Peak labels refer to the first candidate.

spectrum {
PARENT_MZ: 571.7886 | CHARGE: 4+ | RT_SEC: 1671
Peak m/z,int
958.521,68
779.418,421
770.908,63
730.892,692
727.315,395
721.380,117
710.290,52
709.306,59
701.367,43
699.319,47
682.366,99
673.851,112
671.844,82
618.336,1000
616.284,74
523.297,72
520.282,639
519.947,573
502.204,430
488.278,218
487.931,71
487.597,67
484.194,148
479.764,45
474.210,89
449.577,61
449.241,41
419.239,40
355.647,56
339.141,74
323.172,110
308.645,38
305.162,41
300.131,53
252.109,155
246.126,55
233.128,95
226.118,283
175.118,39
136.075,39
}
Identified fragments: 175.118: y1 +R | 523.297: y5 | 488.278: y9²⁺ | 618.336: y11²⁺ +PY | 682.366: y12²⁺ +Q | 730.892: y13²⁺ +P | 487.597: y13³⁺ | 779.418: y14²⁺ +P | 519.947: y14³⁺ | 252.109: b2 +HN | 339.141: b3 +S | 502.204: b4 +Y | 300.131: b5²⁺ +P | 727.315: b6 +Q | 958.521: y9-NH3 | 479.764: y9-NH3²⁺ | 673.851: y12-NH3²⁺ | 770.908: y14-NH3²⁺ | 484.194: b4-H2O | 709.306: b6-H2O | 710.290: b6-NH3 | 355.647: b6-NH3²⁺ | 474.210: a4 | 699.319: a6 | 226.118: int PQ | 323.172: int PQP | 136.075: imm(Y) | 487.931: y13³⁺ M+1 | 520.282: y14³⁺ M+1
Proposed peptide: HNSYPQPPQPYPAQRPPGPR (confidence 99%)
Modifications: none
Matched intensity: 90%
Bonds covered: 11 of 19
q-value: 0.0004
Protein: Kinesin-like protein KIF1C (KIF1C, O43896)
Location: 1058-1077
Order taken from the database: H1-N2, P10-Y11, P12-R15, P16-P19

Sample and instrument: Protease for the digest: trypsin. Instrument for these spectra: Orbitrap Fusion.